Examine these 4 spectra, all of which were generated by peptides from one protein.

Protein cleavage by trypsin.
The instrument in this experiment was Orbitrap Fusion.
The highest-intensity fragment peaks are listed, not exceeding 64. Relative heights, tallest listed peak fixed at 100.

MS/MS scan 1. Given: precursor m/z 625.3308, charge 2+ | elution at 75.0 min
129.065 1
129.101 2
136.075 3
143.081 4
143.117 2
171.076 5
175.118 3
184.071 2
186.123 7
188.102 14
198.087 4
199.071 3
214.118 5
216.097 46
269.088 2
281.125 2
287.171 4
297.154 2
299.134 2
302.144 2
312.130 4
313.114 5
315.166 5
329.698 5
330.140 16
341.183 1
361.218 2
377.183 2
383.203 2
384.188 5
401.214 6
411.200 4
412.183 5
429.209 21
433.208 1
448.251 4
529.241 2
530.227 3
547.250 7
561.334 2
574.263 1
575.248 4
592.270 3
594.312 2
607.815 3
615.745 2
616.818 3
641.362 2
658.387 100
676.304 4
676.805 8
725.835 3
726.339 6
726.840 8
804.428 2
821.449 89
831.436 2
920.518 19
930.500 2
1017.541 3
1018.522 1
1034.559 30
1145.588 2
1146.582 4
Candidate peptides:
1) NTNVYPLSSVR | 99%
Annotated peaks:
m/z 175.118: y1+
m/z 361.218: y3+
m/z 448.251: y4+
m/z 561.334: y5+
m/z 658.387: y6+
m/z 329.698: y6++
m/z 821.449: y7+
m/z 920.518: y8+
m/z 1034.559: y9+
m/z 216.097: b2+
m/z 330.140: b3+
m/z 429.209: b4+
m/z 592.270: b5+
m/z 641.362: y6-NH3+
m/z 804.428: y7-NH3+
m/z 1017.541: y9-NH3+
m/z 198.087: b2-H2O+
m/z 199.071: b2-NH3+
m/z 312.130: b3-H2O+
m/z 313.114: b3-NH3+
m/z 411.200: b4-H2O+
m/z 412.183: b4-NH3+
m/z 574.263: b5-H2O+
m/z 575.248: b5-NH3+
m/z 188.102: a2+
m/z 302.144: a3+
m/z 401.214: a4+
m/z 616.818: p-NH3++
m/z 186.123: internal NV-CO
m/z 214.118: internal NV
m/z 297.154: internal TNV-H2O
m/z 315.166: internal TNV
m/z 377.183: internal NVY
m/z 136.075: Imm-Y

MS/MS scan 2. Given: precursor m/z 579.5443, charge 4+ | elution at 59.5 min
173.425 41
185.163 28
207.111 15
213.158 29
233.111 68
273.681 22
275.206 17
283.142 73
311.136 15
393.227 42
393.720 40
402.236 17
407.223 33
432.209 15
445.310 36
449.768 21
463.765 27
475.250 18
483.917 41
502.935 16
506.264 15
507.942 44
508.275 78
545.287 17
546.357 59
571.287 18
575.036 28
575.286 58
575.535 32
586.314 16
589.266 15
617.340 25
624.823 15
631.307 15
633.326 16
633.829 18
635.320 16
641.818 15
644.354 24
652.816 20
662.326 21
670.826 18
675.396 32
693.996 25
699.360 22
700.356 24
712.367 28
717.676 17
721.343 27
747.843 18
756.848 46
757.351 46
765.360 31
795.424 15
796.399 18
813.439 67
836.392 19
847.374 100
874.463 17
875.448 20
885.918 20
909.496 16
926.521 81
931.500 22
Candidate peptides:
1) SDKTLVMVHAEEGDQETGLKK | 99%
Annotated peaks:
m/z 275.206: y2+
m/z 445.310: y4+
m/z 546.357: y5+
m/z 273.681: y5++
m/z 675.396: y6+
m/z 402.236: y7++
m/z 652.816: y12++
m/z 721.343: y13++
m/z 836.392: y15++
m/z 662.326: y18+++
m/z 432.209: b4+
m/z 545.287: b5+
m/z 644.354: b6+
m/z 874.463: b8+
m/z 506.264: b9++
m/z 670.826: b12++
m/z 756.848: b14++
m/z 393.227: y7-H2O++
m/z 393.720: y7-NH3++
m/z 747.843: b14-H2O++
m/z 575.036: p-H2O++++
m/z 575.286: p-NH3++++
m/z 575.535: p-NH3++++ 13C
m/z 757.351: b14++ 13C

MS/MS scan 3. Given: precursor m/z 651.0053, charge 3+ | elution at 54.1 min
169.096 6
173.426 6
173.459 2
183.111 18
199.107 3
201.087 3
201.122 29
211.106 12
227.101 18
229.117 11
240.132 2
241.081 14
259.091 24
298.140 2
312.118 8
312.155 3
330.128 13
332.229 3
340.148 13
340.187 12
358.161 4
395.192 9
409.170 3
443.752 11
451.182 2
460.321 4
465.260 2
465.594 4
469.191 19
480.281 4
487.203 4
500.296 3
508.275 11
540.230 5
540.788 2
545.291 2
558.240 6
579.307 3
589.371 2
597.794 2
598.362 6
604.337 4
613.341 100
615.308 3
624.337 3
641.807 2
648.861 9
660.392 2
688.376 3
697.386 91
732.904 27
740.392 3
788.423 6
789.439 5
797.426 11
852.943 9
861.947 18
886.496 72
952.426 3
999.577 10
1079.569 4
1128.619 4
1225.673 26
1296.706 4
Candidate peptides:
1) EVEEAPAPEIPEAEKGKK | 99%
Annotated peaks:
m/z 332.229: y3+
m/z 460.321: y4+
m/z 589.371: y5+
m/z 660.392: y6+
m/z 789.439: y7+
m/z 886.496: y8+
m/z 443.752: y8++
m/z 999.577: y9+
m/z 500.296: y9++
m/z 1128.619: y10+
m/z 1225.673: y11+
m/z 613.341: y11++
m/z 1296.706: y12+
m/z 648.861: y12++
m/z 697.386: y13++
m/z 732.904: y14++
m/z 797.426: y15++
m/z 861.947: y16++
m/z 229.117: b2+
m/z 358.161: b3+
m/z 487.203: b4+
m/z 558.240: b5+
m/z 952.426: b9+
m/z 604.337: y11-H2O++
m/z 688.376: y13-H2O++
m/z 788.423: y15-H2O++
m/z 852.943: y16-H2O++
m/z 211.106: b2-H2O+
m/z 340.148: b3-H2O+
m/z 469.191: b4-H2O+
m/z 540.230: b5-H2O+
m/z 201.122: a2+
m/z 169.096: internal AP
m/z 199.107: internal PE-CO
m/z 201.087: internal EA
m/z 227.101: internal PE
m/z 240.132: internal APA
m/z 241.081: internal EE-H2O
m/z 259.091: internal EE
m/z 298.140: internal EAP
m/z 312.118: internal EEA-H2O
m/z 330.128: internal EEA
m/z 340.187: internal PEI
m/z 395.192: internal PAPE
m/z 508.275: internal PAPEI

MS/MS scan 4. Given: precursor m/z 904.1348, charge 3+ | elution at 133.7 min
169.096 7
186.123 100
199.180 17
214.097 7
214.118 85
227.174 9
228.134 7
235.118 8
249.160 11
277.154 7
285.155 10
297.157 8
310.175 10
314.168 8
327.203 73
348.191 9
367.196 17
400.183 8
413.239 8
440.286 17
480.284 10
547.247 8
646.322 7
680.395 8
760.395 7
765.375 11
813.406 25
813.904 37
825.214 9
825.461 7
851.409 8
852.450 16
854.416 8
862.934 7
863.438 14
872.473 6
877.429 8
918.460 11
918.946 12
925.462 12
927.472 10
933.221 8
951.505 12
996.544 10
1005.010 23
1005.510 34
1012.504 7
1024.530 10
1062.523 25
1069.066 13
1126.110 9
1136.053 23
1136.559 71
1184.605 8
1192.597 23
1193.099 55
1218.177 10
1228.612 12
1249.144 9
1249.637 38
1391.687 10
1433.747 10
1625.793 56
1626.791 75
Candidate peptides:
1) NVILFDGVQVPHYNYVGDSILGYK | 99%
Annotated peaks:
m/z 310.175: y2+
m/z 367.196: y3+
m/z 480.284: y4+
m/z 680.395: y6+
m/z 852.450: y8+
m/z 951.505: y9+
m/z 1228.612: y11+
m/z 1391.687: y12+
m/z 1625.793: y14+
m/z 813.406: y14++
m/z 862.934: y15++
m/z 1005.010: y18++
m/z 1062.523: y19++
m/z 1136.053: y20++
m/z 1192.597: y21++
m/z 1249.144: y22++
m/z 214.118: b2+
m/z 327.203: b3+
m/z 440.286: b4+
m/z 854.416: y15-NH3++
m/z 918.460: y16-NH3++
m/z 186.123: a2+
m/z 199.180: internal IL-CO
m/z 227.174: internal IL
m/z 228.134: internal VQ
m/z 235.118: internal PH
m/z 285.155: internal GVQ
m/z 400.183: internal DGVQ
m/z 813.904: y14++ 13C
m/z 863.438: y15++ 13C
m/z 1005.510: y18++ 13C
m/z 1193.099: y21++ 13C
m/z 1626.791: y14+ 13C

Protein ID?
Bacterial transferase hexapeptide repeat protein (CLOSTASPAR_02667, C0D085, [Clostridium] asparagiforme).

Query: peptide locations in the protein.
NVILFDGVQVPHYNYVGDSILGYK (111-134), SDKTLVMVHAEEGDQETGLKK (148-168), NTNVYPLSSVR (194-204), EVEEAPAPEIPEAEKGKK (226-243).

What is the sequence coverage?
In residues: 74 of 249, or 30%.